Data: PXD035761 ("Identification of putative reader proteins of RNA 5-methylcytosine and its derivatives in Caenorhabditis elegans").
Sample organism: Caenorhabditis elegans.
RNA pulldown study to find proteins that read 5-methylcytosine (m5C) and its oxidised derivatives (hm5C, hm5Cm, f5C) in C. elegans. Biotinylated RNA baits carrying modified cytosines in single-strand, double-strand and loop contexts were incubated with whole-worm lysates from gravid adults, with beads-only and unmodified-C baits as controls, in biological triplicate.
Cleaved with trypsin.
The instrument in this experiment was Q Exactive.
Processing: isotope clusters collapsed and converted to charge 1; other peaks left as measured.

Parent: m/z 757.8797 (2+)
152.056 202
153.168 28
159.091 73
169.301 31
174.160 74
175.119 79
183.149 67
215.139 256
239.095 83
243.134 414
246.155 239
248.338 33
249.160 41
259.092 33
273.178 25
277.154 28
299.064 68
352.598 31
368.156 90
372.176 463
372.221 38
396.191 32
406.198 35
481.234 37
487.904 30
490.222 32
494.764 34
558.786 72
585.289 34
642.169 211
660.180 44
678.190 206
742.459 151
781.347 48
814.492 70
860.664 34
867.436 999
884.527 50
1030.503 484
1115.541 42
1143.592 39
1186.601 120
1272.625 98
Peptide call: IEEIYPYVFDAR (0.99)
Elemental formula: C72H103N15O21
Calculated monoisotopic mass: 1513.7453 Da
Precursor mass error: -0.3 ppm
Share of listed intensity explained: 61%
Bonds covered: 6 of 11
From protein: Activating signal cointegrator 1 complex subunit 3 (CELE_Y54E2A.4, Q9XWI1)
Protein positions: 233-244
Observed mass: 1513.745 Da
Fragment annotation: 175.119 is y1; 215.139 is a2; 243.134 is b2; 246.155 is y2; 249.160 is IY-CO internal; 259.092 is EE internal; 277.154 is IY internal; 372.176 is b3; 406.198 is EIY internal; 867.436 is y7; 1030.503 is y8; 1143.592 is y9; 1272.625 is y10